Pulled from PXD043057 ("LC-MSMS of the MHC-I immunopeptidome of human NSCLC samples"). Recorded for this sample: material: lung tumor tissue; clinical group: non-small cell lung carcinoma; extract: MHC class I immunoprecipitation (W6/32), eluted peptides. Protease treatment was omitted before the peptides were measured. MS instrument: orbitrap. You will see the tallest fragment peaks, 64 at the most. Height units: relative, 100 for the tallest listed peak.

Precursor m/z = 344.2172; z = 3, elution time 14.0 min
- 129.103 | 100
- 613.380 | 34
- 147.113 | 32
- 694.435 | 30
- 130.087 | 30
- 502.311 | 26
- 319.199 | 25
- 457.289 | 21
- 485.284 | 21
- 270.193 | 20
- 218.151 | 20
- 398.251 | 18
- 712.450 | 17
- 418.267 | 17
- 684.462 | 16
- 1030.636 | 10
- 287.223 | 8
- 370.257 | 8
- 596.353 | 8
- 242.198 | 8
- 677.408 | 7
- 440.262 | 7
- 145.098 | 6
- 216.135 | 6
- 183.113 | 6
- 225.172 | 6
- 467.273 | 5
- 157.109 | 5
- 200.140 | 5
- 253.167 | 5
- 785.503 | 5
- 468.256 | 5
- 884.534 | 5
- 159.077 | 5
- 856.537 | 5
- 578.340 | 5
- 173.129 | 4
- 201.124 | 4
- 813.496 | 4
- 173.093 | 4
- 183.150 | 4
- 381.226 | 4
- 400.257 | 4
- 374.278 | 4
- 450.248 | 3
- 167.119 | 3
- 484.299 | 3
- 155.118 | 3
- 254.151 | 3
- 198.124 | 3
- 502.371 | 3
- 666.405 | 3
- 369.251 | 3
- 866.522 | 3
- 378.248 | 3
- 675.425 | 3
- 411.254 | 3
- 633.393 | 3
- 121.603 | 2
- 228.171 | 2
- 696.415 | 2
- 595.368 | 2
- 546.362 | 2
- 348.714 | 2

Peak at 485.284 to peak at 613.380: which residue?
Between the peaks lies a gap of 128.096, matching lysine (K), for which the residue mass is 128.095.

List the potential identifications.
  RLQSKVTAK | confident, 99%

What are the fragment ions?
ion	m/z
y1-H2O	129.10
b5	613.38
y1	147.11
b6-H2O	694.44
y1-NH3	130.09
y3	319.20
a4	457.29
b4	485.28
b2	270.19
y2	218.15
b3	398.25
b6	712.45
y4	418.27
p	1030.64
a3	370.26
b5-NH3	596.35
a2	242.20
internal TA-CO	145.10
internal SK	216.14
b4-H2O	467.27
y2-H2O	200.14
b2-NH3	253.17
a7	785.50
b4-NH3	468.26
b8	884.53
a8	856.54
y2-NH3	201.12
b7	813.50
internal TA	173.09
y7++	381.23
y4-H2O	400.26
internal SK-H2O	198.12
b8-H2O	866.52
y6	633.39
internal KV	228.17
b5-H2O	595.37
y5	546.36

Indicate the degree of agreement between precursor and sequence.
The error is +0.3 ppm relative to the theoretical m/z of 344.2171.

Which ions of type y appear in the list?
y1, y2, y3, y4, y5, y6 and y7.